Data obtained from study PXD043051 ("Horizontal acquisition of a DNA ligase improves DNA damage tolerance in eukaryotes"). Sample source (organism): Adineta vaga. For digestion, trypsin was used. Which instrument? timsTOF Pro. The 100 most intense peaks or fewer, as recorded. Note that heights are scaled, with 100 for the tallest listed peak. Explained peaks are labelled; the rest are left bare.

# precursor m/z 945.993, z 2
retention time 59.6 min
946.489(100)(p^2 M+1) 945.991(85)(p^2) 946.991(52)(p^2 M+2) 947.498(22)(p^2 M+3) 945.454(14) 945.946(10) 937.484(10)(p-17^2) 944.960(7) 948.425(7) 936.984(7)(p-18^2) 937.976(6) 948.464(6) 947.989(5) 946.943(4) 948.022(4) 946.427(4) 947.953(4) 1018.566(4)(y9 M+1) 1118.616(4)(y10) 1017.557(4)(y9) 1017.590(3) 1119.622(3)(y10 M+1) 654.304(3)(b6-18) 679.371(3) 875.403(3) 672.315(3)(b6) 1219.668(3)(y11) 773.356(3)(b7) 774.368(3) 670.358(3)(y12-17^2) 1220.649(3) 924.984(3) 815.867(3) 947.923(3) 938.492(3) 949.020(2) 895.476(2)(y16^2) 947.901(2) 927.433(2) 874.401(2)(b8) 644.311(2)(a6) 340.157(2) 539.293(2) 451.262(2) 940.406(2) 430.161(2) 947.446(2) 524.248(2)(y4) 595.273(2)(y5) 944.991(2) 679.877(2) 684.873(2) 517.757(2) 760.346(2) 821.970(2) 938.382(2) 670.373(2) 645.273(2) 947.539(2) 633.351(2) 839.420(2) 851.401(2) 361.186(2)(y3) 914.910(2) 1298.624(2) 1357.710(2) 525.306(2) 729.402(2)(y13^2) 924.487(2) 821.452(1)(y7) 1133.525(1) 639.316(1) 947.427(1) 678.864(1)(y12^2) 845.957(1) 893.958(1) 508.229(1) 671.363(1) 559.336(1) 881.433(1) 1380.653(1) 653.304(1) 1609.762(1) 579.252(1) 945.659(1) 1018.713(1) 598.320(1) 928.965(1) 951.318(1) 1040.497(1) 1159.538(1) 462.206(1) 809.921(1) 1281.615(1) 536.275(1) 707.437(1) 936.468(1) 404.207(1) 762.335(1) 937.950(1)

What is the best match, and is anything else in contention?
TGFQTHTTPVLLAYGER (prob. 0.99)

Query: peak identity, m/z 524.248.
The peak at m/z 524.248 is assigned to y4, which represents the last 4 residues (YGER), charge 1+.

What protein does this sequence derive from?
26S proteasome non-ATPase regulatory subunit 2 (EDS130_LOCUS25420, A0A814WBX1, Adineta ricciae), residues 852 to 868; number of other genes with the same peptide: 4.